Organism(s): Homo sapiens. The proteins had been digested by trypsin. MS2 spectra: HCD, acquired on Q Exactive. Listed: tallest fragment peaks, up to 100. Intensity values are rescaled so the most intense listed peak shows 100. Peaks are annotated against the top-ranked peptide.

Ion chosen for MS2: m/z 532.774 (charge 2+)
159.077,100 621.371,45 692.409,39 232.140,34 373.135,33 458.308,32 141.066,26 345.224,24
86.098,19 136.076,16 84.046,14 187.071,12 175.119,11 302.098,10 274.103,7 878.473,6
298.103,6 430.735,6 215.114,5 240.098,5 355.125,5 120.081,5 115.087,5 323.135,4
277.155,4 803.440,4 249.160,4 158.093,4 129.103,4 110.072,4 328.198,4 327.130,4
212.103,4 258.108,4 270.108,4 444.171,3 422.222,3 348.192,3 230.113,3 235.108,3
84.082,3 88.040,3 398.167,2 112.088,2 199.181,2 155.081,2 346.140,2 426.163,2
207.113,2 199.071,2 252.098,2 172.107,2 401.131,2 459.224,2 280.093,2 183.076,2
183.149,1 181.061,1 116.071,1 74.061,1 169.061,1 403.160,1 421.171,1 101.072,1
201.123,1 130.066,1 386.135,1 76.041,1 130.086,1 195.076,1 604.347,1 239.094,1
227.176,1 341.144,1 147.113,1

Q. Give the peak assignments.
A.
ion	m/z
y1 +R	175.12
y2 +G	232.14
y3 +I	345.22
y4 +L	458.31
y5 +Y	621.37
y6 +A	692.41
y7 +E[Carbamidomethyl]	878.47
b2 +AD	187.07
b3 +E[Carbamidomethyl]	373.14
b4 +A	444.17
y1-NH3	158.09
y2-NH3	215.11
y3-NH3	328.20
y5-NH3	604.35
y7-H2O++	430.74
b2-H2O	169.06
b3-H2O	355.13
b4-H2O	426.16
a2	159.08
internal LI-CO	199.18
internal AY-CO	207.11
internal LI	227.18
internal E[Carbamidomethyl]A-CO	230.11
internal AY	235.11
internal E[Carbamidomethyl]A-H2O	240.10
internal YL-CO	249.16
internal E[Carbamidomethyl]A	258.11
internal DE[Carbamidomethyl]-CO	274.10
internal YL	277.16
internal DE[Carbamidomethyl]	302.10
internal AYL	348.19
internal E[Carbamidomethyl]AY-H2O	403.16
internal E[Carbamidomethyl]AY	421.17
Imm-L/I	86.10
Imm-D	88.04
Imm-R-NH3	112.09
Imm-Y	136.08

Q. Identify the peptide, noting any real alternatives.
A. ADE[Carbamidomethyl]AYLIGR
Est. probability: 85%

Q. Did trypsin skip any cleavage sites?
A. No.

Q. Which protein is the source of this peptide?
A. Pyruvate carboxylase, mitochondrial (PC, P11498), residues 80 to 88.

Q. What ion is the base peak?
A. m/z 159.077, ion a2, the first 2 residues (AD), charge 1+, minus CO.